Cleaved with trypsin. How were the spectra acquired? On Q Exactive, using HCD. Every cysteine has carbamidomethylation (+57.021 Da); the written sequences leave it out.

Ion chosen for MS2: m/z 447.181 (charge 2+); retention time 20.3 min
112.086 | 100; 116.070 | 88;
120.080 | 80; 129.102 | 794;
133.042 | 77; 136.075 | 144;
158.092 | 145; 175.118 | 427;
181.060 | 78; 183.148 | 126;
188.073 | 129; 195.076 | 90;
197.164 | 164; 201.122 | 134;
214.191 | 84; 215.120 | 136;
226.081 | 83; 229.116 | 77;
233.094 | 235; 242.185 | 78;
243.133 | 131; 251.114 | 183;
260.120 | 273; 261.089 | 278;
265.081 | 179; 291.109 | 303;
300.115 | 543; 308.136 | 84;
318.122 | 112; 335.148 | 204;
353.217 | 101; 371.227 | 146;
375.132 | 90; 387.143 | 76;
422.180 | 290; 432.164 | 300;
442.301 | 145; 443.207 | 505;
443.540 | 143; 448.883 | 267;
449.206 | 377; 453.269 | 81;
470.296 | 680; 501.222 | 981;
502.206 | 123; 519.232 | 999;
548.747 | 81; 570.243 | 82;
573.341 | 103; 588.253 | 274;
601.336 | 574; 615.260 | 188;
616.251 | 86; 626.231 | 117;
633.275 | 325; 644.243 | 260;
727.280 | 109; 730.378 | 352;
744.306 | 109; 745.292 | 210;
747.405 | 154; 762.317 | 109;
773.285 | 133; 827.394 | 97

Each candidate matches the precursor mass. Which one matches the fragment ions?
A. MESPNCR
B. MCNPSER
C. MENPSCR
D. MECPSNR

MENPSCR, choice C. Matched b and y fragment ions: 5 for A, 2 for B, 9 for C and 4 for D.

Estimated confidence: 0.99
Interpreted peaks: immonium R-NH3 at 112.09, immonium C(cam) at 133.04, y1-NH3 at 158.09, y1 at 175.12, a2 at 233.09, y4-H2O^2 at 251.11, y4^2 at 260.12, b2 at 261.09, y5-H2O^2 at 308.14, y2-NH3 at 318.12, y2 at 335.15, b3 at 375.13, y3 at 422.18, y4-H2O at 501.22, y4-NH3 at 502.21, y4 at 519.23, y5-H2O at 615.26, y5-NH3 at 616.25, y5 at 633.28, y6-H2O at 744.31, y6-NH3 at 745.29, y6 at 762.32